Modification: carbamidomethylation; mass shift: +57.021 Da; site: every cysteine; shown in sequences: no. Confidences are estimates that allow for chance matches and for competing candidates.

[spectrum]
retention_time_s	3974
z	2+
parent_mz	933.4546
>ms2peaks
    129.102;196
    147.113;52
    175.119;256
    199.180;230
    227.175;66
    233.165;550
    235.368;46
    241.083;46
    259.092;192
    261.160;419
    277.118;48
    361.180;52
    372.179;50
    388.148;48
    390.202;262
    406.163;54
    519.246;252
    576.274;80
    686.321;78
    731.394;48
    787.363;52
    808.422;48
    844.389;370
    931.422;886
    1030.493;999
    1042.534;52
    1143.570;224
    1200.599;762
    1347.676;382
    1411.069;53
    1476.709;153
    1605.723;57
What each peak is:
* 175.119 = y1+
* 233.165 = a2+
* 241.083 = internal EE-H2O
* 259.092 = internal EE
* 261.160 = b2+
* 277.118 = internal EF
* 361.180 = y3+
* 372.179 = internal LEE
* 388.148 = internal EEF-H2O
* 390.202 = b3+
* 406.163 = internal EEF
* 519.246 = b4+
* 686.321 = y6+
* 787.363 = y7+
* 844.389 = y8+
* 931.422 = y9+
* 1030.493 = y10+
* 1143.570 = y11+
* 1200.599 = y12+
* 1347.676 = y13+
* 1476.709 = y14+
Hits:
1. FLEEFGIVSGTSTHADR	secure
Modifications: none
Elemental formula: C82H124N22O28
Theoretical neutral mass: 1864.8955 Da
Share of listed intensity explained: 87%
Cleavages seen: 12 of 16
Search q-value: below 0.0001
Measured neutral mass: 1864.895 Da

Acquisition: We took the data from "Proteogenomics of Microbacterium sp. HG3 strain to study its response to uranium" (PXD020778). The sample was obtained from Microbacterium sp. Sample conditions: strain: HG3. The proteins were cleaved with trypsin. Source instrument: Q Exactive HF.